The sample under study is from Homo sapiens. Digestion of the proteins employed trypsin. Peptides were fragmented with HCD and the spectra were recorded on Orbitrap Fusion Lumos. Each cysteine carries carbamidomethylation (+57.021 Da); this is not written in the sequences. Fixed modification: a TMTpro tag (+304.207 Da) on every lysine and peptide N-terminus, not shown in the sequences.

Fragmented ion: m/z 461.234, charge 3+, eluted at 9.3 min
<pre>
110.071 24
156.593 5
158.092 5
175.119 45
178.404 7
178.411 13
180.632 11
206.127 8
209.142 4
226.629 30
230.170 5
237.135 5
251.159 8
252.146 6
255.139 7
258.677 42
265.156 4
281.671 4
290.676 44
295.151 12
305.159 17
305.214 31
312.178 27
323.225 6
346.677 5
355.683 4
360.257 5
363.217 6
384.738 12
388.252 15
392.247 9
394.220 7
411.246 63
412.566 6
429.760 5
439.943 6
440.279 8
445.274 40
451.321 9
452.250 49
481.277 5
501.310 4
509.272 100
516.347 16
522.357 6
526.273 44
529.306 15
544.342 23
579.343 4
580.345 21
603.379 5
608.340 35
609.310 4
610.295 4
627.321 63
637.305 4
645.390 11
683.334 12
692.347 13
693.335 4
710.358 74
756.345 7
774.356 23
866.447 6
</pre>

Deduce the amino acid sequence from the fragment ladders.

The neutral mass of the precursor (m/z 461.234, 3+) is 1380.680 Da.

y series, C-terminal residue first, counted from water plus a proton (19.018):
y1 175.119: +156.101 = R
y2 312.178: +137.059 = H
y3 411.246: +99.068 = V
y4 526.273: +115.027 = D
y5 627.321: +101.048 = T
y6 774.356: +147.035 = M(+15.99)
The last y ion falls 607.33 short of MH+, which corresponds to a gap (could be M(+15.99) + R, after taking off the terminal +304.21, in either order)

b series read N-terminus first; origin at a proton (1.007):
b1 452.250: +451.243 = M(+15.99) with the terminal +304.21
b2 509.272: +57.022 = G
b3 608.340: +99.068 = V

Calculated mass 1380.681 Da; matched peptide M[Oxidation]GVM[Oxidation]TDVHR.

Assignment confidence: secure, 99%
What each peak is:
509.272	b2
710.358	y6-CH4SO
627.321	y5
411.246	y3
452.250	b1
175.119	y1
526.273	y4
445.274	b2-CH4SO
608.340	b3
305.214	cleaved tag
312.178	y2
110.071	imm H
544.342	b3-CH4SO
774.356	y6
580.345	a3
305.159	y5-H2O^2+
295.151	y2-NH3
206.127	y3^2+
394.220	y3-NH3
756.345	y6-H2O
866.447	y8-CH4SO
237.135	internal VH
158.092	y1-NH3
156.593	y2^2+
481.277	a2
610.295	y5-NH3
609.310	y5-H2O